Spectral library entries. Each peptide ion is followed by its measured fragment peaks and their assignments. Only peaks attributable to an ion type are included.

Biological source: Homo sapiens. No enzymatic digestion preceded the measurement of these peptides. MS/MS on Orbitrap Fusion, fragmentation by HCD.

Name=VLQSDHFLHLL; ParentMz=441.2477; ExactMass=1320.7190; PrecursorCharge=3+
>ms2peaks
110.071; I=59.3 immonium H
120.080; I=5.0 immonium F
185.165; I=55.0 a2
213.160; I=28.8 b2
223.155; I=7.1 LH-CO internal
242.150; I=5.5 LQ internal
245.186; I=8.8 y2
251.150; I=11.1 LH internal
340.125; I=9.6 SDH internal
382.245; I=9.4 y3
398.219; I=6.3 HFL internal
487.193; I=6.2 SDHF internal
491.262; I=14.8 y8^2
539.279; I=5.8 b9^2
546.286; I=31.7 y9-H2O^2
546.781; I=37.6 y9-NH3^2
555.291; I=100.0 y9^2
611.833; I=62.9 y10^2
981.515; I=5.9 y8
ID confidence: 99%